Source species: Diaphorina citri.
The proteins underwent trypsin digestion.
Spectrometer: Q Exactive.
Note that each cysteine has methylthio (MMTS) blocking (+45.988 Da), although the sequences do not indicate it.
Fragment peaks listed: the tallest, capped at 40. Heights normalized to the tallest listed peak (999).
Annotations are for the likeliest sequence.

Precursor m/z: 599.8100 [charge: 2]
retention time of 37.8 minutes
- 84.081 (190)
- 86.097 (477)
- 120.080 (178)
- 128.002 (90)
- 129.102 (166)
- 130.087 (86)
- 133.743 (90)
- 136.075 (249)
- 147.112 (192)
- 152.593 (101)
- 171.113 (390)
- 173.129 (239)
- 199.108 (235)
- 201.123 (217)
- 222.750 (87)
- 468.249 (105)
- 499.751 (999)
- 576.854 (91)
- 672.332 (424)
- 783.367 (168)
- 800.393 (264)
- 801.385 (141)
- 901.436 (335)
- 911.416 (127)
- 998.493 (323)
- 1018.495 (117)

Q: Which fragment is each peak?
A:
mz,ion
84.081,immonium K-NH3
86.097,immonium L/I
120.080,immonium F
129.102,y_1-H2O+
130.087,y_1-NH3+
147.112,y_1+
171.113,PT-CO internal
173.129,a_2+
199.108,PT internal
201.123,b_2+
468.249,y_4+
499.751,y_9++
672.332,y_6+
783.367,y_7-NH3+
800.393,y_7+
801.385,b_8-NH3+
901.436,y_8+
998.493,y_9+

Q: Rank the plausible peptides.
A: LSPTQGFSSFK
How sure: confident, 99%
Could also be: none